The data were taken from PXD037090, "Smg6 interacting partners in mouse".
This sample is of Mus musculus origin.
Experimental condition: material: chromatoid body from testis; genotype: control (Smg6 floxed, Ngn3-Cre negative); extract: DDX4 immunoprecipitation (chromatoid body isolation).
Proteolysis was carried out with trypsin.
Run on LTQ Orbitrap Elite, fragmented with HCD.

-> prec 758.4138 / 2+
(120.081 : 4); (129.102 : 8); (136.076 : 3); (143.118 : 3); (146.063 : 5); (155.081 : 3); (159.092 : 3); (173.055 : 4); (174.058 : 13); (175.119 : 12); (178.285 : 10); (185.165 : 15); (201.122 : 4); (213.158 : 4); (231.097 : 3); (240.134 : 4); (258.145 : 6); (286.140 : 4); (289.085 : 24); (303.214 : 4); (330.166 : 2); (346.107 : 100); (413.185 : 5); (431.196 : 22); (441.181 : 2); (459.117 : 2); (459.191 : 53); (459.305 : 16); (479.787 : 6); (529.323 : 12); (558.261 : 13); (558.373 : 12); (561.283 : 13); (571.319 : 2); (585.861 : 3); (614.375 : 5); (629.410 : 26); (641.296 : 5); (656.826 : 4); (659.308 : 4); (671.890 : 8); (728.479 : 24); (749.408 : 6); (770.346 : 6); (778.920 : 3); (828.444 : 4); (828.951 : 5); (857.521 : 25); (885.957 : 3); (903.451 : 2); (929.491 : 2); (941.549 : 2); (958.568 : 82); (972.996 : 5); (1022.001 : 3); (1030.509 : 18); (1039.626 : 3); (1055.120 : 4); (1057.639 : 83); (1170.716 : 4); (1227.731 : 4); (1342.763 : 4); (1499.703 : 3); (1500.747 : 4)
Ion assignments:
a1: 146.063
int(DG): 173.055
b1: 174.058
y1: 175.119
int(IV-28): 185.165
int(VT): 201.122
int(IV): 213.158
int(TE): 231.097
int(DGI): 286.140
b2: 289.085
y2: 303.214
int(VTE): 330.166
b3: 346.107
a4: 431.196
b4-18: 441.181
b4: 459.191
y4: 459.305
y9^2+: 479.787
y10^2+: 529.323
b5: 558.261
y5: 558.373
y11^2+: 585.861
y12^2+: 614.375
y6: 629.410
b6-18: 641.296
b6: 659.308
y13^2+: 671.890
y7: 728.479
parent-18^2+: 749.408
b7-18: 770.346
y8: 857.521
y9-17: 941.549
y9: 958.568
y10-18: 1039.626
y10: 1057.639
y11: 1170.716
y12: 1227.731
y13: 1342.763
Assignment: [Acetyl]-MDGIVTEVAVGVKR - 0.99
Theoretical neutral mass: 1514.8127 Da; Precursor mass error: +0.3 ppm; Explained intensity: 83%; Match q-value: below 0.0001; Protein: Polypyrimidine tract-binding protein 2 (Ptbp2, Q91Z31); Organism: Mus musculus; Measured neutral mass: 1514.813 Da; Residues the ladder does not order: G11-V12